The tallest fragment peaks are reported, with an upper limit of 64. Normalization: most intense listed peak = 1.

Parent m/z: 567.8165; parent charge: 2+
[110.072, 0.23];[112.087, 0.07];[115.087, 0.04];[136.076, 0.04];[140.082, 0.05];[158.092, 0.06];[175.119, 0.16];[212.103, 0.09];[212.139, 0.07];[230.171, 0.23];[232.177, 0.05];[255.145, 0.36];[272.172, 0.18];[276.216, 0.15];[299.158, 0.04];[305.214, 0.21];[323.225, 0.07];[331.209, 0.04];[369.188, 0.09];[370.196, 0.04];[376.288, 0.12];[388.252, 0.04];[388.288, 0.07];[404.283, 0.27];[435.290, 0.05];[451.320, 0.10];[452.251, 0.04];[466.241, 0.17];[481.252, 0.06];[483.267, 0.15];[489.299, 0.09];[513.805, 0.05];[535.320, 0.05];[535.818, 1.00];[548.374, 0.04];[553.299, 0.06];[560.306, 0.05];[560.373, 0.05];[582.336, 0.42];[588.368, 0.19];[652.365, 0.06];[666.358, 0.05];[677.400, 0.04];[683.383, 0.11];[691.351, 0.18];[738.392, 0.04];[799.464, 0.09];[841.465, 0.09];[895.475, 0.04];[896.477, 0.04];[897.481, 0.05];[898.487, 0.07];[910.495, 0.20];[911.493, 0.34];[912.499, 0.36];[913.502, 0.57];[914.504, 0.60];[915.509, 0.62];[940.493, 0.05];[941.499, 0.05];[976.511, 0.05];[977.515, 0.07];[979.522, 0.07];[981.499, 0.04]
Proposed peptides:
  [+304.2071]-M[+15.9949]TVPNPR: 0.99
Modifications: a TMTpro tag on the N-terminus and oxidation on M1
Monoisotopic mass: 1133.6188 Da
Precursor error: -0.3 ppm
Intensity explained: 39%
Measured neutral mass: 1133.618 Da
Ion assignments: R-NH3 immonium 112.087 | y1-NH3 158.092 | y1 175.119 | y2-NH3 255.145 | y2 272.172 | tag ion 305.214 | y3-NH3 369.188 | b1 452.251 | y4-NH3 466.241 | y4 483.267 | b2-CH4SO 489.299 | parent-CH4SO++ 535.818 | b2 553.299 | y5 582.336 | b3-CH4SO 588.368 | b3 652.365 | y6-NH3 666.358 | y6 683.383 | b5-CH4SO 799.464

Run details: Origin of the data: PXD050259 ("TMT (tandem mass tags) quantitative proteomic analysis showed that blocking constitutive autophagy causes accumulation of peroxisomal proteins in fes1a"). The sample was sourced from Arabidopsis thaliana. Experimental condition: material: seedlings; medium: MS solid medium. Protein cleavage by trypsin. Precursors were fragmented using HCD; instrument: Q Exactive HF.